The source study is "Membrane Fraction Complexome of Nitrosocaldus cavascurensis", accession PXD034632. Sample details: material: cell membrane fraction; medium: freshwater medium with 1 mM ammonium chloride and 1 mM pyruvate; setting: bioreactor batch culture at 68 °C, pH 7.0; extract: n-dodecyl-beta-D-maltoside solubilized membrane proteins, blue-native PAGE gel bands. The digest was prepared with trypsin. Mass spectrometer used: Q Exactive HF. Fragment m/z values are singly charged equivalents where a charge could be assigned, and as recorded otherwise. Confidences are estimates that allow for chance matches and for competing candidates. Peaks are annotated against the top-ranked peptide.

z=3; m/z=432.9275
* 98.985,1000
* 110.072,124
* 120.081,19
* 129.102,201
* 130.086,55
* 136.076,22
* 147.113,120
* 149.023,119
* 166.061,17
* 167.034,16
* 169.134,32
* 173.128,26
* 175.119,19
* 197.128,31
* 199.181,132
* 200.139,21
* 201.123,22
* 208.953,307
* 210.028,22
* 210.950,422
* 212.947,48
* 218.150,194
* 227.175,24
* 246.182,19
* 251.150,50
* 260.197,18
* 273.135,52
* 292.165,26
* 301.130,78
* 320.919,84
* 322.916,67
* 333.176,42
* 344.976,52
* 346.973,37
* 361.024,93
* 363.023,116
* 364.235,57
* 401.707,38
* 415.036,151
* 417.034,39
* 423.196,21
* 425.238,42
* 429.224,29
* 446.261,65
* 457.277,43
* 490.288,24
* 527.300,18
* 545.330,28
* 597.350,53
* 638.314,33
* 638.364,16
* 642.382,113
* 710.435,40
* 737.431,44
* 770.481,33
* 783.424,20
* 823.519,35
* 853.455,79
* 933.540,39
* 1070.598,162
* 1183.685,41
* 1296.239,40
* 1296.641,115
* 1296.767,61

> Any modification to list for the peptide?
Nope.

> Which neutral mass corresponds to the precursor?
By the relation M = (m/z − 1.00728) × 3, M is 1295.761 Da.

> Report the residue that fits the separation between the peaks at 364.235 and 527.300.
That is a gap of 163.065, so it matches tyrosine (Y) (residue mass 163.063).

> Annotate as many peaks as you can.
  110.072 imm. H
  129.102 y1-H2O+
  130.086 y1-NH3+
  136.076 imm. Y
  147.113 y1+
  199.181 a2+
  200.139 y2-H2O+
  201.123 y2-NH3+
  218.150 y2+
  227.175 b2+
  333.176 y3+
  364.235 b3+
  425.238 internal PVID
  429.224 internal HYK
  446.261 y4+
  527.300 b4+
  545.330 y5+
  638.364 b5-NH3+
  642.382 y6+
  770.481 y7+
  933.540 y8+
  1070.598 y9+
  1183.685 y10+
  1296.767 precursor+

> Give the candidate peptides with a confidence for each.
LLHYKPVIDAK (confidence 99%)

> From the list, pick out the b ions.
b2, b3 and b4.